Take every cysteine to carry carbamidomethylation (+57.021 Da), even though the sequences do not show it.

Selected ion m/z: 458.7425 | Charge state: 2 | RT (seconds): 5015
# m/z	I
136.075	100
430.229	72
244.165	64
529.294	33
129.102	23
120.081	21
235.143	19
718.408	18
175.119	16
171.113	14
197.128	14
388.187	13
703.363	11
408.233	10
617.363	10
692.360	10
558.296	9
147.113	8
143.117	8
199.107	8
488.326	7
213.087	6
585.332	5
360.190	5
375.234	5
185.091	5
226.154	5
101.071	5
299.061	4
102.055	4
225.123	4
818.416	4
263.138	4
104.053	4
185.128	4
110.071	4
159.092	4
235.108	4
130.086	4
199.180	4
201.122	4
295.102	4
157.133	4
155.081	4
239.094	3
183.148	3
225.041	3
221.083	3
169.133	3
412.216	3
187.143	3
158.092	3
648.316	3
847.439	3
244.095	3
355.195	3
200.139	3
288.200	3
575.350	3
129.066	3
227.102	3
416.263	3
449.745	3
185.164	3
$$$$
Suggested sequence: [-17.0265]-QLYVGEPK
ID confidence: confident, 99%
Mods: cyclisation to pyroglutamate on the N-terminus
Calculated mass: 915.4702 Da
Matched intensity: 62%
Bonds covered: 5 of 7
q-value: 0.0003
Stretches of unproven order: Q1-L2, G5-E6
Fragment ions: 136.08 = Imm-Y, 430.23 = y4, 244.17 = y2, 529.29 = y5, 129.10 = y1-18, 235.14 = internal YV-28, 197.13 = a2, 388.19 = b3, 692.36 = y6, 147.11 = y1, 199.11 = internal EP-28, 360.19 = a3, 226.15 = y2-18, 101.07 = Imm-Q, 102.06 = Imm-E, 225.12 = b2, 263.14 = internal YV, 130.09 = y1-17, 412.22 = y4-18, 355.20 = y3-18, 227.10 = internal EP

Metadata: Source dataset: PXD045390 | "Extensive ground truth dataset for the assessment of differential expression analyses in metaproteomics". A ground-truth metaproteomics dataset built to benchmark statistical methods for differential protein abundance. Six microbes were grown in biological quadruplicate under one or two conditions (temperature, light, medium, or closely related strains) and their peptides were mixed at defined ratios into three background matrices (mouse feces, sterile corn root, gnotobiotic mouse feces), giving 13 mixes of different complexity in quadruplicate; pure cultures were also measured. FASP (pure cultures, matrix 1) or S-Trap (matrices 2, 3) lysis and tryptic digestion, C18 desalting; peptides mixed at defined ratios; 1 µg on 75 cm C18 nanoLC, 140 min gradient, Orbitrap Exploris 480 DDA top15. The protein sample was treated with trypsin for digestion. Acquired on Orbitrap Exploris 480 with HCD.